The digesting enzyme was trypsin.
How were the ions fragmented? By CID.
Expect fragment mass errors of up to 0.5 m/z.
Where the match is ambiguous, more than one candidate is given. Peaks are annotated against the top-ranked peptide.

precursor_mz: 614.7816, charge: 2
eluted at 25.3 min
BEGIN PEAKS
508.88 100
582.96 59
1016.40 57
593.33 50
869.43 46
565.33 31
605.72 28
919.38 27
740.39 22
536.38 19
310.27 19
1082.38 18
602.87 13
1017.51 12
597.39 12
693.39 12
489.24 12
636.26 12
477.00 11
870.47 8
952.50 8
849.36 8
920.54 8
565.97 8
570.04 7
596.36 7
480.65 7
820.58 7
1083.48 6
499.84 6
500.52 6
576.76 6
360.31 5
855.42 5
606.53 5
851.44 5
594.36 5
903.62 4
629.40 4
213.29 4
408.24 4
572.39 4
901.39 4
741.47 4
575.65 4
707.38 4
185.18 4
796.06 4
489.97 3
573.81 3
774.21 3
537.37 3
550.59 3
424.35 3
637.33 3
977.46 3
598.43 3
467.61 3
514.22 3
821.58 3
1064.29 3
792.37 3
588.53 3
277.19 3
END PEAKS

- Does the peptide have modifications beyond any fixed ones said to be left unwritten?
  Yes, report oxidation on M3 and oxidation on M5.

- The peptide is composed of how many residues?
  Length: 10 residues.

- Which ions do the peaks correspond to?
  310.27 y2+ +YK; 536.38 y4+ +PE; 593.33 y5+ +G; 740.39 y6+ +M(ox); 869.43 y7+ +E; 1016.40 y8+ +M(ox); 508.88 y8++; 565.33 y9++ +L; 213.29 b2+ +VL; 360.31 b3+ +M(ox); 489.24 b4+ +E; 636.26 b5+ +M(ox); 693.39 b6+ +G; 919.38 b8+ +PE; 1082.38 b9+ +Y; 851.44 y7-H2O+; 901.39 b8-H2O+; 185.18 a2+; 605.72 prec-H2O++; 537.37 y4+ M+1; 594.36 y5+ M+1; 637.33 b5+ M+1; 741.47 y6+ M+1; 870.47 y7+ M+1; 920.54 b8+ M+1; 1017.51 y8+ M+1; 1083.48 b9+ M+1

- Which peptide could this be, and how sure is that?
  VLM(ox)EM(ox)GPEYK (prob. 99%)

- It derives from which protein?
  alanine transaminase (CGI_10016485, K1QAF3), residues 289 to 298; number of other genes with the same peptide: 1.

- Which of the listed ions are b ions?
  b2, b3, b4, b5, b6, b8 and b9.